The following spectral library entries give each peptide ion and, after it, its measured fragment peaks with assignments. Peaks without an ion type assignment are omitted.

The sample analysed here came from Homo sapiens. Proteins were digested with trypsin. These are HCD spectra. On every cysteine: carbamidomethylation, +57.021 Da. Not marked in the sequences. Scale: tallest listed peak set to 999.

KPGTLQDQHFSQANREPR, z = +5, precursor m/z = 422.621
- [110.073]=178 = immonium H
- [120.082]=52 = immonium F
- [155.083]=69 = int PG
- [175.120]=85 = y1
- [183.611]=64 = b4-H2O^2+
- [209.130]=109 = b2-NH3
- [226.157]=274 = b2
- [238.120]=79 = int PGT-H2O
- [244.095]=83 = int QD
- [255.147]=70 = y2-NH3
- [256.131]=233 = int PGT
- [272.174]=999 = y2
- [283.179]=63 = b3
- [366.217]=430 = b4-H2O
- [369.218]=46 = int PGTL
- [371.704]=71 = y6^2+
- [381.156]=57 = int DQH
- [384.227]=803 = b4
- [414.546]=358 = y10^3+
- [435.735]=55 = y7^2+
- [457.231]=48 = y11^3+
- [479.248]=355 = y8^2+
- [495.575]=391 = y12^3+
- [497.312]=251 = b5
- [538.262]=99 = y13^3+
- [544.272]=49 = y9-NH3^2+
- [552.785]=864 = y9^2+
- [621.315]=554 = y10^2+
- [685.345]=122 = y11^2+
- [742.859]=107 = y12^2+
Certainty: 0.99

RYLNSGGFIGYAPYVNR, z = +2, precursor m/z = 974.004
- [136.076]=224 = immonium Y
- [157.109]=190 = y1-H2O
- [158.093]=78 = y1-NH3
- [175.119]=653 = y1
- [233.129]=126 = int PY-CO
- [261.124]=242 = int PY
- [272.135]=188 = y2-NH3
- [289.162]=76 = y2
- [303.143]=62 = b2-NH3
- [360.194]=88 = int PYV
- [371.206]=98 = y3-NH3
- [547.301]=72 = b4
- [631.320]=241 = y5-NH3
- [648.348]=205 = y5
- [719.386]=80 = y6
- [895.438]=92 = b8
- [939.474]=145 = y8
- [965.007]=131 = parent-H2O^2+
- [965.487]=999 = parent-NH3^2+
- [1008.530]=109 = b9
- [1065.548]=114 = b10
- [1200.620]=85 = a11
- [1228.603]=118 = b11
- [1256.645]=94 = y11
- [1271.651]=185 = a12
- [1282.628]=92 = b12-NH3
- [1299.644]=383 = b12
- [1313.666]=102 = y12
- [1400.678]=43 = y13
- [1559.789]=41 = b14
- [1772.902]=134 = b16
- [1773.870]=164 = y16-NH3
- [1790.873]=128 = y16
Certainty: 0.99

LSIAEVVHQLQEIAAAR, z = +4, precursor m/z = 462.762
- [143.081]=104 = int AA
- [157.133]=42 = int IA-CO
- [158.092]=66 = y1-NH3
- [173.128]=184 = a2
- [175.118]=198 = y1
- [185.128]=69 = int IA
- [201.086]=52 = int AE
- [201.123]=151 = b2
- [229.129]=119 = y2-NH3
- [246.155]=98 = y2
- [256.164]=24 = int IAA
- [266.124]=52 = int HQ
- [296.196]=108 = b3-H2O
- [300.161]=60 = y3-NH3
- [317.192]=301 = y3
- [365.191]=23 = int VHQ
- [371.200]=44 = y4-NH3
- [388.228]=999 = y4
- [489.272]=52 = b9^2+
- [501.312]=133 = y5
- [514.281]=21 = b5
- [568.813]=45 = y10^2+
- [612.343]=24 = y6-H2O
- [630.357]=102 = y6
- [758.415]=26 = y7
- [767.914]=49 = y14^2+
- [977.540]=99 = b9
- [999.555]=27 = y9
- [1090.627]=55 = b10
Certainty: 0.99